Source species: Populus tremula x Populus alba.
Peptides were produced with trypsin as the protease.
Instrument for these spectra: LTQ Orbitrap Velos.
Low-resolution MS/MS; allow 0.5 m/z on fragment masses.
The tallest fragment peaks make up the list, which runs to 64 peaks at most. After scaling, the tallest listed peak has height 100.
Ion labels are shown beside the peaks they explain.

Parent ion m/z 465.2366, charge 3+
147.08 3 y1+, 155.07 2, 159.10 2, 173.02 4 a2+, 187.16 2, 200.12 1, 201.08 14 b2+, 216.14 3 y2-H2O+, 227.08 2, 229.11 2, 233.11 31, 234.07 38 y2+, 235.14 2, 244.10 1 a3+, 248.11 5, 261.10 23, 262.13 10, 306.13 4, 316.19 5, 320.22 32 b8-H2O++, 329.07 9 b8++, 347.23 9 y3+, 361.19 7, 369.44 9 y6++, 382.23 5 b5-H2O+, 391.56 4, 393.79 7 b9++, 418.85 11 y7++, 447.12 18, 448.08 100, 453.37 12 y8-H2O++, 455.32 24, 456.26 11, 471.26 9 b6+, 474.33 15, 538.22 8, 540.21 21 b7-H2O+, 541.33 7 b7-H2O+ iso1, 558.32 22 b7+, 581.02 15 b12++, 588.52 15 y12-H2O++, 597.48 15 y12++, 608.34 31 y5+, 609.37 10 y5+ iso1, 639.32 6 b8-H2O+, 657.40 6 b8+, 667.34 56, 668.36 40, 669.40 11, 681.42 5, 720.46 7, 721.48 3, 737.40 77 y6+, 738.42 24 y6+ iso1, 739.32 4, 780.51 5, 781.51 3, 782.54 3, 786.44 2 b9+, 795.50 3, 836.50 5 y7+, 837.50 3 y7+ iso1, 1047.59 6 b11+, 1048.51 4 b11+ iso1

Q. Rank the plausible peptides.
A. AEAAGASVENFLSK
Estimated confidence: 0.99
Other candidates: none

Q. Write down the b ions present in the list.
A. b2, b6, b7, b8, b9, b11 and b12.

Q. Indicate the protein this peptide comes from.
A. NAD(P)-binding domain-containing protein (POPTR_009G037000, A0A2K1Z293, Populus trichocarpa), residues 402 to 415 (shared; other genes: 3).

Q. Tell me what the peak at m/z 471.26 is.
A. The ion b6+ accounts for m/z 471.26: the first 6 residues (AEAAGA), charge 1+.

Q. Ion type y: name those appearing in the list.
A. y1, y2, y3, y5, y6, y7 and y12.